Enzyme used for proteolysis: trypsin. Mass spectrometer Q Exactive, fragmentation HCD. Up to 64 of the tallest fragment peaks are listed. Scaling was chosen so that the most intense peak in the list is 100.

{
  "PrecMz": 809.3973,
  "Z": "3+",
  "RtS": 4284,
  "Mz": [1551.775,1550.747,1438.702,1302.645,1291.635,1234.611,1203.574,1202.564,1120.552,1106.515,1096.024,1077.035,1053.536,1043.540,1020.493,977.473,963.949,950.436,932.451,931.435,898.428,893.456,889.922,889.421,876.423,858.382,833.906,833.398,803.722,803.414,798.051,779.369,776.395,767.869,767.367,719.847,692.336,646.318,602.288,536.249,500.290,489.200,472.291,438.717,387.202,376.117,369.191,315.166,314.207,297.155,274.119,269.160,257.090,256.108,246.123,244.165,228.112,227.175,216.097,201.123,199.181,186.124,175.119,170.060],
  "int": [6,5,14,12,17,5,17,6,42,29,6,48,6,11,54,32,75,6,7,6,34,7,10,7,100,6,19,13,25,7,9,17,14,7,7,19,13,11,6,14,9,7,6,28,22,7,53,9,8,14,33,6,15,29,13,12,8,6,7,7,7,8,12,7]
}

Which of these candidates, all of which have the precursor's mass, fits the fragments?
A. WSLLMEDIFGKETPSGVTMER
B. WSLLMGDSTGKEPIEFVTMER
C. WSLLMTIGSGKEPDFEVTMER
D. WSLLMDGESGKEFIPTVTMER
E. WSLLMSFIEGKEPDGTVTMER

A, sequence WSLLMEDIFGKETPSGVTMER. Looking at matched b and y ions, we get 25 for A, 10 for B, 10 for C, 10 for D and 10 for E.

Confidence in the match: 0.99
Peaks accounted for:
| m/z | ion |
|---|---|
| 175.119 | y1 +R |
| 536.249 | y4 +TME |
| 692.336 | y6 +GV |
| 779.369 | y7 +S |
| 876.423 | y8 +P |
| 438.717 | y8++ |
| 977.473 | y9 +T |
| 1106.515 | y10 +E |
| 1234.611 | y11 +K |
| 1291.635 | y12 +G |
| 646.318 | y12++ |
| 1438.702 | y13 +F |
| 719.847 | y13++ |
| 1551.775 | y14 +I |
| 776.395 | y14++ |
| 833.906 | y15++ +D |
| 898.428 | y16++ +E |
| 963.949 | y17++ +M |
| 1020.493 | y18++ +L |
| 1077.035 | y19++ +L |
| 1120.552 | y20++ +S |
| 274.119 | b2 +WS |
| 387.202 | b3 +L |
| 500.290 | b4 +L |
| 1550.747 | b13 |
| 889.421 | y16-H2O++ |
| 889.922 | y16-NH3++ |
| 256.108 | b2-H2O |
| 369.191 | b3-H2O |
| 1302.645 | b11-H2O |
| 767.367 | b13-NH3++ |
| 246.123 | a2 |
| 472.291 | a4 |
| 803.722 | precursor-NH3+++ |
| 186.124 | int(GK) |
| 199.181 | int(LL-CO) |
| 201.123 | int(SL) |
| 227.175 | int(LL) |
| 297.155 | int(GKE-H2O) |
| 314.207 | int(SLL) |
| 315.166 | int(GKE) |
| 376.117 | int(MED) |
| 489.200 | int(LMED) |
| 767.869 | b13-NH3++ isotope |